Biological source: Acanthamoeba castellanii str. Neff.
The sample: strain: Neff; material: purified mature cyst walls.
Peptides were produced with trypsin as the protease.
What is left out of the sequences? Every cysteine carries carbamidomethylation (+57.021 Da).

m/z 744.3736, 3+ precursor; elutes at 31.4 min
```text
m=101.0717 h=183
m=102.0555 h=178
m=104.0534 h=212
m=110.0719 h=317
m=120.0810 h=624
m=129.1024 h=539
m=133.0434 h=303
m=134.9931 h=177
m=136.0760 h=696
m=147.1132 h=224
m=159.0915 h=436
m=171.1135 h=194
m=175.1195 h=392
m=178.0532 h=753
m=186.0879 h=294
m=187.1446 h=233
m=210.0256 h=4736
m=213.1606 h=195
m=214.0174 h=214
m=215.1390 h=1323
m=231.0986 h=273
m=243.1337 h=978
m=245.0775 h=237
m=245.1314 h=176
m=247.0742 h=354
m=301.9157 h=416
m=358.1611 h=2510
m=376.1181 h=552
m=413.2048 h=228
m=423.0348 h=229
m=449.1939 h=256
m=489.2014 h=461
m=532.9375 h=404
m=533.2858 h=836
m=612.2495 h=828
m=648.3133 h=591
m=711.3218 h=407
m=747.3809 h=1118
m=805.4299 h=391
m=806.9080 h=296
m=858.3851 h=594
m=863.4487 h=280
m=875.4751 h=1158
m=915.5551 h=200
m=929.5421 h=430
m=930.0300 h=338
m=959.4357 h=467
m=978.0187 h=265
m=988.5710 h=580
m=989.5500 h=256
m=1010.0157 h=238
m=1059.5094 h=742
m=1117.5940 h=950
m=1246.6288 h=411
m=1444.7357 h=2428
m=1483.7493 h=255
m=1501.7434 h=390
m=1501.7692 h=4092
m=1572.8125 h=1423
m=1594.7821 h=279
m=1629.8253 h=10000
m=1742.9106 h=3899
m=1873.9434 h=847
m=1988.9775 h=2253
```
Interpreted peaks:
mz,ion
175.12,y1
533.29,y4
648.31,y5
747.38,y6
875.48,y7
1117.59,y9
1444.74,y12
1501.77,y13
1572.81,y14
1629.83,y15
1742.91,y16
1873.94,y17
1988.98,y18
1059.51,y19++
243.13,b2
358.16,b3
489.20,b4
1483.75,y13-H2O
806.91,y15-NH3++
863.45,y16-NH3++
215.14,a2
171.11,internal LG
186.09,internal GAG
231.10,internal TE
245.08,internal ED
245.13,internal ML
247.07,internal DM
376.12,internal EDM
102.06,immonium E
104.05,immonium M
Ranking:
1) IEDMLGAGPTEELKVDMLNR, probability 0.99
Formula: C94H159N25O33S2; Error: +0.7 ppm; Intensity explained: 70%; Backbone bonds with an ion: 14 of 19; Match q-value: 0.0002; From protein: CBS domain containing protein (ACA1_088950, L8GVN6); Protein positions: 17-36; Organism: Acanthamoeba castellanii; Measured neutral mass: 2230.099 Da; Residues the ladder does not order: P9-E11, E12-L13, M17-N19